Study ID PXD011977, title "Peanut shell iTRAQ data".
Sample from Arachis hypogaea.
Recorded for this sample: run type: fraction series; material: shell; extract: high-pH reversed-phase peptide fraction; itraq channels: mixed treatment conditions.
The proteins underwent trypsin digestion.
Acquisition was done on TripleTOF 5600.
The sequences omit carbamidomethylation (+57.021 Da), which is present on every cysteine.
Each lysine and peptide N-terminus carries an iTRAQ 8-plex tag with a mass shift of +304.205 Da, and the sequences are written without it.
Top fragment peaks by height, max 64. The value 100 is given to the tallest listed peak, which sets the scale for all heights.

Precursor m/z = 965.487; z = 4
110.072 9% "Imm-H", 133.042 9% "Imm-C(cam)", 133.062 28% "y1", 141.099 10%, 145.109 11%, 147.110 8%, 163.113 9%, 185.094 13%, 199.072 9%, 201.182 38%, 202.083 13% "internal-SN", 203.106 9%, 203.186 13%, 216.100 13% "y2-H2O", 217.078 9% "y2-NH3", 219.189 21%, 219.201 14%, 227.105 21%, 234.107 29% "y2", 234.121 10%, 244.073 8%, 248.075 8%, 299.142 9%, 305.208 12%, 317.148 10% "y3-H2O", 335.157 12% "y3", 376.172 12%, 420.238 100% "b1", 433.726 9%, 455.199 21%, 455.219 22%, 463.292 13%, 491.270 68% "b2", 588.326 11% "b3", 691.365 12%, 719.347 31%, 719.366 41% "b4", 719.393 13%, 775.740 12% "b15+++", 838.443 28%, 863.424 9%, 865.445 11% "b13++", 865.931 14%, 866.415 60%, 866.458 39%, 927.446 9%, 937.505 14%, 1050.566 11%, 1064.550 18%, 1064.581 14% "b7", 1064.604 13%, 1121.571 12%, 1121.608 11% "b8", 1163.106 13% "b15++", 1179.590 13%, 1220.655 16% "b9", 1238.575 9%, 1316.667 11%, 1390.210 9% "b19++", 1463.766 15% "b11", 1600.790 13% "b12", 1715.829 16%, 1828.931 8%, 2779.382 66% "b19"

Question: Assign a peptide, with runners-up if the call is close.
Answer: DAPMFVVGVNEHEYKPELDIISNASCTTN
Chance of being right: 0.99
Could also be: n/a